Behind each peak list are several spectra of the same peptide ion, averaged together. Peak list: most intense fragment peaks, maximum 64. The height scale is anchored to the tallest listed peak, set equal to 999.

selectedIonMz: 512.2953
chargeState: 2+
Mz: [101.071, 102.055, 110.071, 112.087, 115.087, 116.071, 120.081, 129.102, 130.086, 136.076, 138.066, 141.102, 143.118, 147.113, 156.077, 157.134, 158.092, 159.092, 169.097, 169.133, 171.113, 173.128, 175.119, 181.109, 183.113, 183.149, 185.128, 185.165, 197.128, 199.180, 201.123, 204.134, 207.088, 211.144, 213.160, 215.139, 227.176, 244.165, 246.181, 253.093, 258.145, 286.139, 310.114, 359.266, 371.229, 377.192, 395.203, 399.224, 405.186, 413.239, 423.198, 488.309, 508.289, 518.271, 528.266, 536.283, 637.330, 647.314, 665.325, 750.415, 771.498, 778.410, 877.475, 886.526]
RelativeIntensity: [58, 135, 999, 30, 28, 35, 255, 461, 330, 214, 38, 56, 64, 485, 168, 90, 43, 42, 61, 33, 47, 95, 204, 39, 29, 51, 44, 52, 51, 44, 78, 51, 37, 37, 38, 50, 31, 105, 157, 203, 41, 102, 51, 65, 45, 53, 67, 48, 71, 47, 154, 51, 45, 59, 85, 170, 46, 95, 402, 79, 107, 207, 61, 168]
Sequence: HN[Deamidated]GIIELVK
Posterior probability: 99%
Alternative assignments: none in contention
Formula: C46H78N12O14; Monoisotopic mass: 1022.5760 Da; Share of listed intensity explained: 70%; Cleavages seen: 8 of 8; Organism: Escherichia coli; Residues whose order the peaks leave open: none
Annotation: [(102.055, "immonium E"), (110.071, "immonium H"), (129.102, "y1-H2O"), (130.086, "y1-NH3"), (143.118, "internal GI-CO"), (147.113, "y1"), (171.113, "internal GI"), (185.165, "internal LV-CO"), (199.180, "internal II-CO"), (213.160, "internal LV"), (227.176, "internal II"), (246.181, "y2"), (253.093, "b2"), (286.139, "internal N[Deamidated]GI"), (310.114, "b3"), (359.266, "y3"), (395.203, "a4"), (399.224, "internal N[Deamidated]GII"), (405.186, "b4-H2O"), (413.239, "internal GIIE"), (423.198, "b4"), (488.309, "y4"), (508.289, "a5"), (518.271, "b5-H2O"), (536.283, "b5"), (637.330, "a6"), (647.314, "b6-H2O"), (665.325, "b6"), (750.415, "a7"), (771.498, "y7"), (778.410, "b7"), (877.475, "b8"), (886.526, "y8")]

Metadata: Sample organism: Escherichia coli. Precursor fragmentation: HCD.